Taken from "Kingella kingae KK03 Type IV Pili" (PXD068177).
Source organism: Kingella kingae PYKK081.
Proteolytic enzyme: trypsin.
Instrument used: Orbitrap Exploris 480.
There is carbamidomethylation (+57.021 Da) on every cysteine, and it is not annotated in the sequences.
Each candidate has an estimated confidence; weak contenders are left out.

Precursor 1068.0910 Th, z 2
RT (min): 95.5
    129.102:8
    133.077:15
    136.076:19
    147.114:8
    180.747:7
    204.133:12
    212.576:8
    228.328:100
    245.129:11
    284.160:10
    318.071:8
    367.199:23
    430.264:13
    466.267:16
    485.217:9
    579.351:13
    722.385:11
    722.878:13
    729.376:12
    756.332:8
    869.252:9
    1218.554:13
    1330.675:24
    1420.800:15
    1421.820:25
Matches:
1. FPVSNAVTAQSDLLLLVYGK 0.90
Precursor error: +0.0 ppm
Bond coverage: 8 of 19
Measured neutral mass: 2134.167 Da
Fragment assignments:
    129.102:8 y1-H2O
    133.077:15 none
    136.076:19 immonium Y
    147.114:8 y1
    180.747:7 none
    204.133:12 y2
    212.576:8 none
    228.328:100 none
    245.129:11 b2
    284.160:10 internal PVS
    318.071:8 none
    367.199:23 y3
    430.264:13 none
    466.267:16 y4
    485.217:9 none
    579.351:13 y5
    722.385:11 none
    722.878:13 none
    729.376:12 none
    756.332:8 none
    869.252:9 none
    1218.554:13 none
    1330.675:24 b13
    1420.800:15 y13
    1421.820:25 none